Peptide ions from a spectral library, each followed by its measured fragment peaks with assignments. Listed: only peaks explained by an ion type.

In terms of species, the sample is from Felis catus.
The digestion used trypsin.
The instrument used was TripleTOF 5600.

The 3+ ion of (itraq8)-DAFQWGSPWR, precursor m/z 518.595
{101.072, 5} = immonium Q,
{159.092, 66} = immonium W,
{175.119, 28} = y1,
{256.143, 12} = int. PW-28,
{284.140, 15} = int. PW,
{344.170, 11} = y2-17,
{361.201, 5} = y2,
{420.235, 100} = b1,
{441.220, 19} = y3-17,
{458.252, 18} = y3,
{463.276, 16} = a2,
{491.275, 82} = b2,
{545.284, 11} = y4,
{584.288, 7} = y5-18,
{602.306, 49} = y5,
{610.340, 15} = a3,
{638.336, 31} = b3,
{766.393, 11} = b4,
{788.393, 25} = y6,
{899.422, 9} = y7-17,
{916.441, 5} = y7
Conf.: 99%

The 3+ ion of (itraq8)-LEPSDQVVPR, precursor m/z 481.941
{157.097, 17} = int. PS-28,
{158.090, 22} = y1-17,
{175.119, 65} = y1,
{185.093, 10} = int. PS,
{244.091, 15} = int. DQ,
{255.146, 54} = y2-17,
{272.173, 51} = y2,
{300.117, 12} = int. PSD,
{331.125, 13} = int. SDQ,
{354.212, 11} = y3-17,
{371.235, 31} = y3,
{418.296, 100} = b1,
{430.190, 11} = int. SDQV,
{470.309, 49} = y4,
{519.353, 16} = a2,
{527.245, 9} = int. PSDQV,
{547.336, 83} = b2,
{581.338, 31} = y5-17,
{598.377, 33} = y5,
{713.386, 13} = y6,
{713.408, 21} = b4-18,
{800.441, 23} = y7,
{846.450, 17} = b5,
{897.472, 16} = y8
Conf.: 99%

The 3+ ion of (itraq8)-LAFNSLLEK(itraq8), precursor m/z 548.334
{184.072, 12} = int. NS-18,
{202.082, 6} = int. NS,
{262.118, 11} = int. FN,
{305.212, 6} = intact tag,
{390.295, 11} = a1,
{418.295, 100} = b1,
{451.315, 81} = y1,
{461.336, 10} = a2,
{489.329, 99} = b2,
{562.350, 16} = y2-18,
{580.357, 48} = y2,
{636.398, 50} = b3,
{750.433, 33} = b4,
{837.475, 32} = b5,
{950.556, 9} = b6
Conf.: 99%